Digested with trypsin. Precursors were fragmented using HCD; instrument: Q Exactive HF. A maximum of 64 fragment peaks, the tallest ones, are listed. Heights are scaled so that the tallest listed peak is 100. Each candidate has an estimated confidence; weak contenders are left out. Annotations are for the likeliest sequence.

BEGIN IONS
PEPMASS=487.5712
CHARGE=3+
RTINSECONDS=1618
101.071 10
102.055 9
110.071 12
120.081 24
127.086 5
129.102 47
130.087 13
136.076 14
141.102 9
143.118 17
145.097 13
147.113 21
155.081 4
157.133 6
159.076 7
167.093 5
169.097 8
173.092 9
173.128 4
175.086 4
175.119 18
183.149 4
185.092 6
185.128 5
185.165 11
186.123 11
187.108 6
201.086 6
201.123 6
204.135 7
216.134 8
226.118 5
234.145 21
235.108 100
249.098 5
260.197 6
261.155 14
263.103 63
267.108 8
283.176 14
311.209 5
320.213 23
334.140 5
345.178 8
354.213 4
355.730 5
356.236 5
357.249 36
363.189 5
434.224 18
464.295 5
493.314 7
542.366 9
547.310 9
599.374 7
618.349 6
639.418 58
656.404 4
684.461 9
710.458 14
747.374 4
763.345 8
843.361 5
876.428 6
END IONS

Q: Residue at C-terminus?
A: Lysine, K.

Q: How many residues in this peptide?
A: The peptide is 13 residues long.

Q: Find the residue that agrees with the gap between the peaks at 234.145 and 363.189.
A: Measured gap 129.044 versus residue mass 129.043: a match to glutamate (E).

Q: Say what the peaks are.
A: 147.11: y1 | 234.15: y2 | 363.19: y3 | 434.22: y4 | 547.31: y5 | 618.35: y6 | 173.09: b2 | 843.36: b7 | 129.10: y1-H2O | 130.09: y1-NH3 | 216.13: y2-H2O | 345.18: y3-H2O | 155.08: b2-H2O | 145.10: a2 | 101.07: immonium Q | 102.06: immonium E | 110.07: immonium H | 120.08: immonium F

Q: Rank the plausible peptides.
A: TAEHFQEAIAESK [0.99]

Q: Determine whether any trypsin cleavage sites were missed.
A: None.

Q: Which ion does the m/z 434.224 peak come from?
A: m/z: 434.224 | Ion: y4 | Description: the last 4 residues (AESK), charge 1+